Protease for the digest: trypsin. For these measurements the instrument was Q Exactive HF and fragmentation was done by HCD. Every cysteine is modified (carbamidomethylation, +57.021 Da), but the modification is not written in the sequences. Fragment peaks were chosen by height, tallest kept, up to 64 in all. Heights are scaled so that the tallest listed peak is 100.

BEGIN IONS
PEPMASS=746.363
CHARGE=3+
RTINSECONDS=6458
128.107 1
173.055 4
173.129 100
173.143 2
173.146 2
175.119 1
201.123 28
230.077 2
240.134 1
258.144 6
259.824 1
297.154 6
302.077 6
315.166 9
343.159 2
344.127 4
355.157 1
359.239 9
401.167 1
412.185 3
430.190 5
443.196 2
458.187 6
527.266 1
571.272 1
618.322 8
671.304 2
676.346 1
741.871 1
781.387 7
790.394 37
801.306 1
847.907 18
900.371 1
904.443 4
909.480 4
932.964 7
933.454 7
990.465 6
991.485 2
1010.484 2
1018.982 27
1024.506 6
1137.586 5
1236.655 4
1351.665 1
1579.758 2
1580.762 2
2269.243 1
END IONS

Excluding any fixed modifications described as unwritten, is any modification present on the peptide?
Yes, this peptide carries deamidation on N4.

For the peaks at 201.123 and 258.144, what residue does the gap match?
The observed gap, 57.021, agrees with the residue mass of glycine (G), 57.021.

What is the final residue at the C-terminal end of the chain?
The residue is arginine (R).

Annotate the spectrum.
175.119: y1 +R
359.239: y3 +AL
618.322: y6 +GSD
781.387: y7 +Y
909.480: y8 +K
1024.506: y9 +D
1137.586: y10 +I
1236.655: y11 +V
1351.665: y12 +D
676.346: y12 2+
741.871: y13 2+ +M
1579.758: y14 +P
790.394: y14 2+
847.907: y15 2+ +D
904.443: y16 2+ +I
932.964: y17 2+ +G
990.465: y18 2+ +N(+0.98)
1018.982: y19 2+ +G
201.123: b2 +SL
258.144: b3 +G
430.190: b5 +N(+0.98)G
1010.484: y19-NH3 2+
240.134: b3-H2O
355.157: b4-H2O
412.185: b5-H2O
173.129: a2
173.055: internal GN(+0.98)
230.077: internal GN(+0.98)G
343.159: internal LGN(+0.98)G
344.127: internal DPM
401.167: internal N(+0.98)GID
443.196: internal PMDV
671.304: internal PMDVID
1580.762: y14 isotope

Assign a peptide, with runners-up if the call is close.
SLGN(+0.98)GIDPMDVIDKYGSDALR
Match confidence: probable

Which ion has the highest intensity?
Ion: a2. m/z: 173.129. Corresponds to the first 2 residues (SL), charge 1+, minus CO.